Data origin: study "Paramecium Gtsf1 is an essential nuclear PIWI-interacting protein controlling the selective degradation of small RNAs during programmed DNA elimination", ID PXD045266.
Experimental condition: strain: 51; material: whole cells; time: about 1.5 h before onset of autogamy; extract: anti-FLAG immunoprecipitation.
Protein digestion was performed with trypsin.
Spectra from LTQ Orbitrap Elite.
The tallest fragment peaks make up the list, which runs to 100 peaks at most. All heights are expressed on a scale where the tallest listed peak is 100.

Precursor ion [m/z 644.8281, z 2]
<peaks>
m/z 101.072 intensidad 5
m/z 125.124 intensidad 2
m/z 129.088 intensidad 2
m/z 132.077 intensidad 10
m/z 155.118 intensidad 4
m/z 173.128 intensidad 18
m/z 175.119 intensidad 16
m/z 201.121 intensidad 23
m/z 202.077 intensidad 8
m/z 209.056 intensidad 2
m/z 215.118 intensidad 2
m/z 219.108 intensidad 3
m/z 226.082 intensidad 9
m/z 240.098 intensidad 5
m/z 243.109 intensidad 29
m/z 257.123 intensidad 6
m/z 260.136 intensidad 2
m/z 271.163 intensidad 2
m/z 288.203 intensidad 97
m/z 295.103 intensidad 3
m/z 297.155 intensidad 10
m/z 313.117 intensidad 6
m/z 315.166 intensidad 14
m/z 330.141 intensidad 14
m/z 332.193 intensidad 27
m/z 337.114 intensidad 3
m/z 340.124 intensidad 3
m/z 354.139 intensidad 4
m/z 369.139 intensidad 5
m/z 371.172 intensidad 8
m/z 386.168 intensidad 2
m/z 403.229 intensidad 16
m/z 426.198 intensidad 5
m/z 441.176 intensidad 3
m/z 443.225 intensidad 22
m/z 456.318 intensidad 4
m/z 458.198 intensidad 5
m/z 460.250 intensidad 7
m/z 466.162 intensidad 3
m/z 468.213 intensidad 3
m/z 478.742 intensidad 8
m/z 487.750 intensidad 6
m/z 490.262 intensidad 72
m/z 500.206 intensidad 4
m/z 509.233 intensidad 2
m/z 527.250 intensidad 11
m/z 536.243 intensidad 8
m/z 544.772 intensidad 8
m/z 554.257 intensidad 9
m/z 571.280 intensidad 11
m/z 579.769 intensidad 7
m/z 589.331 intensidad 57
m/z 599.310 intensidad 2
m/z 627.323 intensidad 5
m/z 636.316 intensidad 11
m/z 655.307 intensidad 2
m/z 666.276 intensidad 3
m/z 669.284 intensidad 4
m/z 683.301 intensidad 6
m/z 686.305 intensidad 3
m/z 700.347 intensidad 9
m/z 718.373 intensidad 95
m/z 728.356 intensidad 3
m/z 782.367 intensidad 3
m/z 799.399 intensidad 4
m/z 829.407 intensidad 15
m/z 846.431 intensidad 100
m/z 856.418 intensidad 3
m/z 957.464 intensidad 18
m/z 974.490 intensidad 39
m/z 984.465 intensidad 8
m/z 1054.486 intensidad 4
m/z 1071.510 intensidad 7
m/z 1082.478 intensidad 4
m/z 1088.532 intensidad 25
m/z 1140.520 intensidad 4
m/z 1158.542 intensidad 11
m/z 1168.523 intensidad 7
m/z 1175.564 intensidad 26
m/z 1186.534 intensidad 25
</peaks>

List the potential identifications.
LSNQQEVSDLR [0.99]

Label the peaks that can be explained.
101.072 -> imm. Q, 173.128 -> a(2), 175.119 -> y(1), 201.121 -> b(2), 243.109 -> internal NQ, 257.123 -> internal QQ, 288.203 -> y(2), 297.155 -> b(3)-H2O, 315.166 -> b(3), 330.141 -> internal SNQ, 386.168 -> internal QQE, 403.229 -> y(3), 426.198 -> b(4)-NH3, 443.225 -> b(4), 458.198 -> internal SNQQ, 478.742 -> y(8)-H2O++, 487.750 -> y(8)++, 490.262 -> y(4), 500.206 -> internal NQQE, 544.772 -> y(9)++, 554.257 -> b(5)-NH3, 571.280 -> b(5), 579.769 -> y(10)-NH3++, 589.331 -> y(5), 636.316 -> prec-NH3++, 683.301 -> b(6)-NH3, 718.373 -> y(6), 782.367 -> b(7)-NH3, 799.399 -> b(7), 829.407 -> y(7)-NH3, 846.431 -> y(7), 957.464 -> y(8)-NH3, 974.490 -> y(8), 1071.510 -> y(9)-NH3, 1088.532 -> y(9), 1158.542 -> y(10)-NH3, 1175.564 -> y(10)

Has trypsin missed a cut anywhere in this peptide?
The peptide contains none.

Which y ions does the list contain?
y1, y2, y3, y4, y5, y6, y7, y8, y9 and y10.

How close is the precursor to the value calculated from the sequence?
Calc. m/z 644.8282, error -0.2 ppm.

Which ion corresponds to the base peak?
At m/z 846.431: y(7), corresponding to the last 7 residues (QEVSDLR), charge 1+.